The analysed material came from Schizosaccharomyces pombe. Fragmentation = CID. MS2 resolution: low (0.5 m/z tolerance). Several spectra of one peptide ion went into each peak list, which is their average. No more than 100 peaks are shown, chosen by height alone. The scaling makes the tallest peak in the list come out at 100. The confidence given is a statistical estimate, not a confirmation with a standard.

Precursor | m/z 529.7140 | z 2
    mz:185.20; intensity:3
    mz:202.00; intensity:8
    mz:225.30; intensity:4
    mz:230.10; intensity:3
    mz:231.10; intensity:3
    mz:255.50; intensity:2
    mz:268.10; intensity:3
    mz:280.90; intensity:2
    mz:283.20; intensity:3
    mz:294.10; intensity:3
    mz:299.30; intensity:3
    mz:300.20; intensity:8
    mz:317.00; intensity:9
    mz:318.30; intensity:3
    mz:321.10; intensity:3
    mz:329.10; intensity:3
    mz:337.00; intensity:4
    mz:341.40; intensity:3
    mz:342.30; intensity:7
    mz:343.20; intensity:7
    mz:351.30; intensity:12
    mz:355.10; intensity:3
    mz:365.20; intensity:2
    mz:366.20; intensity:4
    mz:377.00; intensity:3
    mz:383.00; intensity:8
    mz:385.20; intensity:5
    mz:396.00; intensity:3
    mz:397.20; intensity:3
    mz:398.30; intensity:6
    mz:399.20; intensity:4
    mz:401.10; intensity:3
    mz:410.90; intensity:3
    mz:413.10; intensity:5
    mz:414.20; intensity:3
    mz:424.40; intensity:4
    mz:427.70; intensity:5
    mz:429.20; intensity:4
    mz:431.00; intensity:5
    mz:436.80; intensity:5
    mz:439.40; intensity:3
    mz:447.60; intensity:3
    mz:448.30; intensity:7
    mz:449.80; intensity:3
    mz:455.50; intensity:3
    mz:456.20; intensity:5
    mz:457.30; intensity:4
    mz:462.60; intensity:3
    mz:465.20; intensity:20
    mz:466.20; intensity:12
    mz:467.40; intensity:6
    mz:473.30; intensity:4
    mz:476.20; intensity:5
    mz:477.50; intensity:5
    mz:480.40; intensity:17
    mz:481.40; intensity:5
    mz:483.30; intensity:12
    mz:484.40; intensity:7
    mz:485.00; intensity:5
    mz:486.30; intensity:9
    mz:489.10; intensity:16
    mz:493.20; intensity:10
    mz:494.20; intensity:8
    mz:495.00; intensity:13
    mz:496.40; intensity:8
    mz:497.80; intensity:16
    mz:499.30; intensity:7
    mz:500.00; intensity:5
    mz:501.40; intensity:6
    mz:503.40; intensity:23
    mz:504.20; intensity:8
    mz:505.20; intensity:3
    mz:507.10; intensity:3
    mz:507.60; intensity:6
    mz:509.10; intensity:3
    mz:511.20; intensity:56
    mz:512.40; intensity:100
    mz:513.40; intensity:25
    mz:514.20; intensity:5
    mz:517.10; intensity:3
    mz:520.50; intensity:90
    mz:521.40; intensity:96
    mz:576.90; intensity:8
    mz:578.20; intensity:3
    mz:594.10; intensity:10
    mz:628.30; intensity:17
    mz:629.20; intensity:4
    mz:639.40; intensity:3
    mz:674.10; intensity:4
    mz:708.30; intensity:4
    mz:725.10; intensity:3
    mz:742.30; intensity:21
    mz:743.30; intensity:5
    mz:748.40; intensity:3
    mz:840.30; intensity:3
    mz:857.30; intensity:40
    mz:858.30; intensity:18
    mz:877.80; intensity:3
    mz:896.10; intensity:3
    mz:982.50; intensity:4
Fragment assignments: y2 +M(+15.99)K = 294.10, y3 +G = 351.30, y4 +N = 465.20, y5 +Y = 628.30, y6 +N = 742.30, y7 +D = 857.30, y8²⁺ +N = 486.30, b2 +SN = 202.00, b3 +D = 317.00, b5 +NY = 594.10, b6 +N = 708.30, y7-NH3 = 840.30, b4-H2O = 413.10, p-H2O²⁺ = 520.50, y5 iso1 = 629.20, y6 iso1 = 743.30, y7 iso1 = 858.30
Candidates, best first:
#1 SNDNYNGM(+15.99)K, 99%
Chemical formula: C41H63N13O18S | Matched intensity: 29% | Protein match: Putative G3BP-like protein (nxt3, O94260) | Position in protein: 400-408 | Organism: Schizosaccharomyces pombe